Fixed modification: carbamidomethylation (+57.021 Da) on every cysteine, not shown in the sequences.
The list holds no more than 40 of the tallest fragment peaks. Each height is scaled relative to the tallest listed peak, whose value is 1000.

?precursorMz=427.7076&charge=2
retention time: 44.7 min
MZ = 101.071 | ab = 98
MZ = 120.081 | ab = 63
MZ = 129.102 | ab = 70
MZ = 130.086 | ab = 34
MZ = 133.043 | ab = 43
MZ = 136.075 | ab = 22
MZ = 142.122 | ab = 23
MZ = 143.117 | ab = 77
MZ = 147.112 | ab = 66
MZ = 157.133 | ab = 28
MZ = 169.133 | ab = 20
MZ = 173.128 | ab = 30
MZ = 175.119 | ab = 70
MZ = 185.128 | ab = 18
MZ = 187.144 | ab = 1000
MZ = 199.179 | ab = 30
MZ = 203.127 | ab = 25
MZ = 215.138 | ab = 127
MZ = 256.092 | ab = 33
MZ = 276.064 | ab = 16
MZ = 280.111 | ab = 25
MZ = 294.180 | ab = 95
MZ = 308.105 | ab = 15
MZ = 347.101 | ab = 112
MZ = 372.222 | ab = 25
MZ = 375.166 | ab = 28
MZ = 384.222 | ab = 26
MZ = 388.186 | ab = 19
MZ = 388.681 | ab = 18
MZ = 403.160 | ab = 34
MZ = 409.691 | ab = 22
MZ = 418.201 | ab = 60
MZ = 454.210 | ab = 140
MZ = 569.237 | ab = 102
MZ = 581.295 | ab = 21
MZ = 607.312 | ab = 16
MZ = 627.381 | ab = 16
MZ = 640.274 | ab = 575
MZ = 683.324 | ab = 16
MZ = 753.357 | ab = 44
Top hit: TLADCFK (prob. 99%)
Calculated monoisotopic mass: 853.4004 Da
Precursor error: +0.3 ppm
Explained intensity: 78%
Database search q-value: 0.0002
Order not shown by the fragments: none
Labelled peaks: y1 +K = 147.112, y2 +F = 294.180, y3 +C = 454.210, y4 +D = 569.237, y5 +A = 640.274, y6 +L = 753.357, b2 +TL = 215.138, y1-H2O = 129.102, y1-NH3 = 130.086, a2 = 187.144, LA-CO internal = 157.133, LA internal = 185.128, DC internal = 276.064, CF-CO internal = 280.111, CF internal = 308.105, ADC internal = 347.101, F immonium = 120.081, C(cam) immonium = 133.043

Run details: Sample organism: Marchantia polymorpha. Experimental condition: run type: fraction series; material: thallus with rhizoids; pooled conditions: Tak-1, Tak-2, Mpfer-1, Mpmri-1; extract: strong cation exchange fractionation; fraction: SCX fraction 6. Proteolytic enzyme: trypsin. The fragmentation method was HCD, and the measurements were made on Q Exactive Plus.